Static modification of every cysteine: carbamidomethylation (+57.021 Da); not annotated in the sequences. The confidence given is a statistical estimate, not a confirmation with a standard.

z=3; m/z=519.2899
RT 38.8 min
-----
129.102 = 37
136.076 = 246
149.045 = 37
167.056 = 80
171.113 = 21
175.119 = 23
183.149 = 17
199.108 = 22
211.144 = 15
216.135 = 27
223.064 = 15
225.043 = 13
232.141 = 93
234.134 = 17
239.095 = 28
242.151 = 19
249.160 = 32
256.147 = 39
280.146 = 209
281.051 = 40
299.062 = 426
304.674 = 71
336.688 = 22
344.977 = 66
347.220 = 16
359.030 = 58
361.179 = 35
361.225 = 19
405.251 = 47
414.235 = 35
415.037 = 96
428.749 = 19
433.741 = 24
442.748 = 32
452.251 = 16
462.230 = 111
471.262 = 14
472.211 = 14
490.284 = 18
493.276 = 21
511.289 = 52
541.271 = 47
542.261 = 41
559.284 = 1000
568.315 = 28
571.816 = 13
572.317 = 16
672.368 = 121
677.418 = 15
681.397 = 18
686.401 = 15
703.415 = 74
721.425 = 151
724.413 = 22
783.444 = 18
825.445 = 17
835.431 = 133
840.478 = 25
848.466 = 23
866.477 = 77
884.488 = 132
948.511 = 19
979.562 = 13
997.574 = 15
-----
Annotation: 175.119: y1 +R | 232.141: y2 +G | 462.230: y4 +TE | 559.284: y5 +P | 280.146: y5^2+ | 672.368: y6 +L | 336.688: y6^2+ | 835.431: y7 +Y | 948.511: y8 +L | 571.816: y10^2+ +PP | 216.135: b2 +SK | 414.235: b4 +TP | 511.289: b5 +P | 256.147: b5^2+ | 304.674: b6^2+ +P | 721.425: b7 +L | 884.488: b8 +Y | 442.748: b8^2+ | 997.574: b9 +L | 541.271: y5-H2O | 542.261: y5-NH3 | 199.108: b2-NH3 | 493.276: b5-H2O | 703.415: b7-H2O | 866.477: b8-H2O | 433.741: b8-H2O^2+ | 979.562: b9-H2O | 490.284: b9-H2O^2+ | 183.149: internal-PL-CO | 211.144: internal-PL | 405.251: internal-PPPL | 471.262: internal-PPLY | 568.315: internal-PPPLY | 681.397: internal-PPPLYL | 136.076: imm Y | 572.317: y10^2+ iso1
Hits:
1. SKTPPPLYLPTEGR (99%)
Molecular formula: C71H114N18O21; Matched intensity: 71%; Source protein: Myocyte-specific enhancer factor 2B (MEF2B, Q02080); Position in protein: 194-207

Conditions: The sample derives from Homo sapiens. The fragmentation method was HCD.